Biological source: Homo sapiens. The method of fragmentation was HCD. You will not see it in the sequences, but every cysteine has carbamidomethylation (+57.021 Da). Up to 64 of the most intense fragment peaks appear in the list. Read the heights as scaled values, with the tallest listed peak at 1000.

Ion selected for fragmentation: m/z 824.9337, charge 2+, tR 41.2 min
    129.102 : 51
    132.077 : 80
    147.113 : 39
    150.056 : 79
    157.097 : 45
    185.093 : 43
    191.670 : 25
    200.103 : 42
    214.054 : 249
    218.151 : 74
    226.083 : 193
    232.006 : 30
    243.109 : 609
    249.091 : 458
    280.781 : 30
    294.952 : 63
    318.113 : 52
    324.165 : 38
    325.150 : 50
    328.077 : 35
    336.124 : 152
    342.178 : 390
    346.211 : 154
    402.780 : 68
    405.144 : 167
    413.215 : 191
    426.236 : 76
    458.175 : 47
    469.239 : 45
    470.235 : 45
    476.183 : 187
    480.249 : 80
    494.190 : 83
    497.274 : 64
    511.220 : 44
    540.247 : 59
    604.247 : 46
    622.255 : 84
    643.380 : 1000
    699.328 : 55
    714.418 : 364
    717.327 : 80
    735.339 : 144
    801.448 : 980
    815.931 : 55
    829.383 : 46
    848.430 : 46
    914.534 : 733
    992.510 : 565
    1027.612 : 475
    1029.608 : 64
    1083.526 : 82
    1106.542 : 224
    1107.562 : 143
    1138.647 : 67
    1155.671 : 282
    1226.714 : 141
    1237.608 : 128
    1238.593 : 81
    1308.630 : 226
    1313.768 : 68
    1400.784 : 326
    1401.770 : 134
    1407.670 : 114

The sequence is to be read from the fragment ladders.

The precursor ion (m/z 824.9337, charge 2+) has a neutral mass of 1647.853 Da.

Beginning at water plus a proton (19.018), read the y ions from the C-terminus:
y1 147.113: +128.095 = K
y2 218.151: +71.038 = A
y3 346.211: +128.060 = Q
y? 643.380: +297.169 = a gap (residues unknown)
y? 714.418: +71.038 = A
y? 801.448: +87.030 = S
y? 914.534: +113.086 = L/I
y? 1027.612: +113.078 = L/I
y? 1155.671: +128.059 = Q
y? 1226.714: +71.043 = A
y? 1400.784: +174.070 = possibly S + S
Subtracting the last y ion from MH+: 248.08 = tentatively M(+15.99) + T, order unknown

Beginning at a proton (1.007), read the b ions from the N-terminus:
b2 249.091: +248.084 = tentatively M(+15.99) + T, order unknown
b3 336.124: +87.033 = S
b5 494.190: +158.066 = tentatively A + S, or G + T, order unknown
b6 622.255: +128.065 = Q
b7 735.339: +113.084 = L/I
b8 848.430: +113.091 = L/I

Given the precursor mass, the b ion at 336.124 and the y ion at 1226.714 break bonds that are 87.03 apart: S

So far the sequence reads <gap 248.084>SSAQLLSA<gap 297.169>QAK, with masses in place of the unread parts. I and L are not distinguished.

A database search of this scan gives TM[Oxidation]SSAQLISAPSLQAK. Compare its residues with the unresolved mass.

Gap 248.084 -> TM[Oxidation] (248.083)
Gap 297.169 -> PSL (297.169)
Peptide mass: 1647.850 Da (calculated).

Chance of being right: 99%
Peak assignments: y1-H2O = 129.102, y1 = 147.113, b2-CH4SO = 185.093, int(AQ) = 200.103, y2 = 218.151, b2 = 249.091, b3-H2O = 318.113, b3 = 336.124, y3 = 346.211, b4-H2O = 405.144, int(PSLQ) = 426.236, b5-H2O = 476.183, b5 = 494.190, int(PSLQA) = 497.274, b6-H2O = 604.247, b6 = 622.255, y6 = 643.380, y7 = 714.418, b7-H2O = 717.327, b7 = 735.339, y8 = 801.448, parent-H2O++ = 815.931, b8 = 848.430, y9 = 914.534, y10 = 1027.612, y11-NH3 = 1138.647, y11 = 1155.671, y12 = 1226.714, y14 = 1400.784